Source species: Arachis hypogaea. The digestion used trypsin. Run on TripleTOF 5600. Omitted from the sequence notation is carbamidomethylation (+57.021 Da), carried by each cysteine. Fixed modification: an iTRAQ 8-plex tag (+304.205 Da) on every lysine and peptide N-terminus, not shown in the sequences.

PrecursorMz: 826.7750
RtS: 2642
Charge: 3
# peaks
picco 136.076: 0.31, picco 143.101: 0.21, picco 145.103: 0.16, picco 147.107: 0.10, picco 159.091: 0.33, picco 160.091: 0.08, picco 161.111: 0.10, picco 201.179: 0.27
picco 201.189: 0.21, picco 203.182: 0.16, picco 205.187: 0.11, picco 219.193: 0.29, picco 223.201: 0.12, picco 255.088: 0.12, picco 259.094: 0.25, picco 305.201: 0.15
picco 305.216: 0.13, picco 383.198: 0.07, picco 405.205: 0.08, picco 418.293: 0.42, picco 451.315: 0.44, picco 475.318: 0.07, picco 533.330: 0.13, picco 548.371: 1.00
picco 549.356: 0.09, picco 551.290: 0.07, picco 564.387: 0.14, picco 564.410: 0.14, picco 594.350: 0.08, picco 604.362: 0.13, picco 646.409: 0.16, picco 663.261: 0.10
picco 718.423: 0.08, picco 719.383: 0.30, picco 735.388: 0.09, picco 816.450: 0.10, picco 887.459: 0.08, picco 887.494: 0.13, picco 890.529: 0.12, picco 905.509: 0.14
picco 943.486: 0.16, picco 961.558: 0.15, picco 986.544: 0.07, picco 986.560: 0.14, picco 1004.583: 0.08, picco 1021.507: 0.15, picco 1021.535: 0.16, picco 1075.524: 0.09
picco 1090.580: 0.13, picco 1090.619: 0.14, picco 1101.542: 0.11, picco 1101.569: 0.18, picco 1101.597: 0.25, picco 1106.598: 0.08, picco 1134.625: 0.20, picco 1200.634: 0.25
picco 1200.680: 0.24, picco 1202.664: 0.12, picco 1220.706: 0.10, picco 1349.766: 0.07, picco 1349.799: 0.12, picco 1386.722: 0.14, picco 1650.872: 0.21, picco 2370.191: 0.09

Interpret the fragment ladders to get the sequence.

Precursor: m/z 826.7750; charge: 3+; neutral mass: 2477.303 Da.

Take water plus a proton (19.018) as the start and read the y series from the C-terminus:
y1 451.315: +432.297 = K(+304.21)
y2 548.371: +97.056 = P
y? 890.529: +342.158 = residues not identified by this step
y? 961.558: +71.029 = A
Last y -> MH+ (whole peptide): 1516.75 = residues not identified by this step

Series: b; read from: N-terminus; start: a proton (1.007):
b1 418.293: +417.286 = L/I with the terminal +304.21
b2 475.318: +57.025 = G
b3 604.362: +129.044 = E
b4 719.383: +115.021 = D
b5 816.450: +97.067 = P
b6 887.494: +71.044 = A
b7 986.544: +99.050 = V
b8 1101.569: +115.025 = D
b9 1200.634: +99.065 = V
b10 1386.722: +186.088 = W

Given the precursor mass, the b ion at 1386.722 and the y ion at 961.558 break bonds that are 131.04 apart: M

Partial sequence: LGEDPAVDVWMA[342.158 Da]PK. I and L are not distinguished.

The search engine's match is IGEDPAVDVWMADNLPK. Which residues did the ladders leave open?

342.158: DNL, 342.154 by calculation
Its calculated mass is 2477.309 Da, and the precursor gives 2477.303.

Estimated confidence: near certain, 99%
Identified fragments: imm. W (159.091); b1 (418.293); y1 (451.315); b2 (475.318); y2 (548.371); b3 (604.362); b4 (719.383); b5 (816.450); b6 (887.494); y5 (890.529); y6 (961.558); b7 (986.544); b8 (1101.569); b9 (1200.634); b10 (1386.722)